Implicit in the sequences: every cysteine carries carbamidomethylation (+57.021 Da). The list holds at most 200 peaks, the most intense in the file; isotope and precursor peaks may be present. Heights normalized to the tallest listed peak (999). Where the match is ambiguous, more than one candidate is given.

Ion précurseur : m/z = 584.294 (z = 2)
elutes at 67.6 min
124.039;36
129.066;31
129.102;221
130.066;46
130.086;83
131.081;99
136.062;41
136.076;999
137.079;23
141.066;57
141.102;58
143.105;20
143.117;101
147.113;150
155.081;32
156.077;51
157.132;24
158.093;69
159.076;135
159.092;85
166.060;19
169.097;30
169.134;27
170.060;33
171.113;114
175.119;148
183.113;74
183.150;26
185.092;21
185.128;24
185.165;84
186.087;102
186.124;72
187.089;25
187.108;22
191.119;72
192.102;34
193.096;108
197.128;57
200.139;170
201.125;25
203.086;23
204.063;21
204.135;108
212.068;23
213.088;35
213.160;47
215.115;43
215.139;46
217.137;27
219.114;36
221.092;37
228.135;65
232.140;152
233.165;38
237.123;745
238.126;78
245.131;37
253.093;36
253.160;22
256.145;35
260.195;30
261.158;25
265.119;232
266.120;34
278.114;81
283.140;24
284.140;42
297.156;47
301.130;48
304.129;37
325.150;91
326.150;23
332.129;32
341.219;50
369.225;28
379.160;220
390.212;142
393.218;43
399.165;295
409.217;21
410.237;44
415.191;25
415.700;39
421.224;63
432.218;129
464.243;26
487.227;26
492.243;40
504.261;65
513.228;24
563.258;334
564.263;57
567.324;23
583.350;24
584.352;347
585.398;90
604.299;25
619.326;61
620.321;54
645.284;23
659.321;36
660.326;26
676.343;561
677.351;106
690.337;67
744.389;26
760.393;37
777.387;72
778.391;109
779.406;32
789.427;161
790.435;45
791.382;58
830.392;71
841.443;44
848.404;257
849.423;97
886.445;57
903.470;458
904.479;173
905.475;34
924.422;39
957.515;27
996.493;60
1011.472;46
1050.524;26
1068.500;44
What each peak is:
175.119  y1 +R
232.140  y2 +G
432.218  y4 +AE
563.258  y5 +M
676.343  y6 +L
789.427  y7 +I
903.470  y8 +N
265.119  b2 +TY
379.160  b3 +N
492.243  b4 +I
158.093  y1-NH3
215.115  y2-NH3
415.191  y4-NH3
659.321  y6-NH3
886.445  y8-NH3
237.123  a2
200.139  internal NI-CO
203.086  internal MA
217.137  internal LM-CO
228.135  internal NI
245.131  internal LM
278.114  internal YN
332.129  internal MAE
341.219  internal NIL
136.076  imm(Y)
137.079  imm(Y) M+1
238.126  a2 M+1
266.120  b2 M+1
564.263  y5 M+1
660.326  y6-NH3 M+1
677.351  y6 M+1
790.435  y7 M+1
904.479  y8 M+1
905.475  y8 M+2
Best candidate: TYNILMAEGR
Confidence in the match: confident, 99%
Not ruled out: none
Mods: none; Backbone bonds with an ion: 7 of 9; From protein: Xcc1710-like domain-containing protein (Rmet_1968, Q1LLX9); Position in protein: 105-114; Measured neutral mass: 1166.573 Da
Probably mixed in: TGYGTWNWGK (2+, m/z 585.27): y1 147.113, b2 159.076, y2 204.135, y3 390.212, y5 690.337, y6 791.382, y7 848.404, y8 1011.472

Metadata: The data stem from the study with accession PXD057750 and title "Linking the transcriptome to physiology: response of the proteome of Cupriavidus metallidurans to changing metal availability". Organism of origin: Cupriavidus metallidurans CH34. Recorded for this sample: medium: Tris-buffered mineral salt medium with sodium gluconate. Digestion: trypsin. Peptides were fragmented with HCD and the spectra were recorded on Orbitrap Exploris 480.